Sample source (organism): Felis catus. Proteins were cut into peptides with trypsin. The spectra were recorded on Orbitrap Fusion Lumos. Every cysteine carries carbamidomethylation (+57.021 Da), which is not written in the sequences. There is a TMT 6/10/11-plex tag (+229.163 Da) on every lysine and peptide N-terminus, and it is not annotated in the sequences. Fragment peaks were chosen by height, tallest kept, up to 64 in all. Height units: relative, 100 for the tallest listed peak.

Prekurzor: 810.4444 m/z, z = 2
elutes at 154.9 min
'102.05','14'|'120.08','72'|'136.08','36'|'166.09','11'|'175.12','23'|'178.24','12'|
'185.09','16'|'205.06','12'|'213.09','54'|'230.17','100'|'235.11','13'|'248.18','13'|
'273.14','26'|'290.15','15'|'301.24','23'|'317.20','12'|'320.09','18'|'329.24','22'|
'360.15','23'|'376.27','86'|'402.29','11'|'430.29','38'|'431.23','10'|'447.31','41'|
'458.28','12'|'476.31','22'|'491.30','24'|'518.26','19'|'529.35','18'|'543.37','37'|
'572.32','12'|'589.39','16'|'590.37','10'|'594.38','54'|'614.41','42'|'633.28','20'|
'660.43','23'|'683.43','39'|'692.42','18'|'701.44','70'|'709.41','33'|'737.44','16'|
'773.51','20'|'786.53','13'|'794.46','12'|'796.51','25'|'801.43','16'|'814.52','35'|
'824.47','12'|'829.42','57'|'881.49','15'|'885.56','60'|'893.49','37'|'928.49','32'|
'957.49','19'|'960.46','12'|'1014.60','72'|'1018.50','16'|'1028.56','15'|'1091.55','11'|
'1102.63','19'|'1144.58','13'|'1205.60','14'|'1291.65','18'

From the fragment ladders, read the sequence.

The neutral mass of the precursor (m/z 810.4444, 2+) is 1618.874 Da.

The y ions, taken from the C-terminus, build up from water plus a proton (19.018):
y1 175.12: +156.10 = R
y2 290.15: +115.03 = D
y4 518.26: +228.11 = perhaps D + L/I, or E + V, or M + P (order unknown)
y5 633.28: +115.02 = D
y ion 960.46: +327.18 = an unread stretch
y ion 1144.58: +184.12 = perhaps A + L/I (order unknown)
y ion 1291.65: +147.07 = F
The gap from the last y ion to the whole peptide (MH+) is 328.23, which corresponds to V with the terminal +229.16

With a proton (1.007) as the starting point, the b ladder from the N-terminus reads:
b1 329.24: +328.23 = V with the terminal +229.16
b2 476.31: +147.07 = F
b3 589.39: +113.08 = L/I
b4 660.43: +71.04 = A
b5 773.51: +113.08 = L/I
b ion 1102.63: +329.12 = an unread stretch

From b 773.51, y 633.28 and the neutral mass: 214.10 = perhaps D + V (order unknown)

The steps fix VFLAL[gap 214.10]D[gap 228.11]DR, where a mass stands for residues that they leave open. Any L could be I.

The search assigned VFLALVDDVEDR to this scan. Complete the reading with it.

- VD: calculated 214.095, observed 214.10
- VE: calculated 228.111, observed 228.11
Its calculated mass is 1618.877 Da, and the precursor gives 1618.874.

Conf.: almost certain, 99%
Peak assignments: whole tag = 230.17, F immonium = 120.08, a1 = 301.24, y1 = 175.12, b4 = 660.43, b1 = 329.24, b2 = 476.31, y5 = 633.28, b5 = 773.51, b8 = 1102.63, y4 = 518.26, y11 = 1291.65, b3 = 589.39, y2 = 290.15, E immonium = 102.05, y10 = 1144.58, y8 = 960.46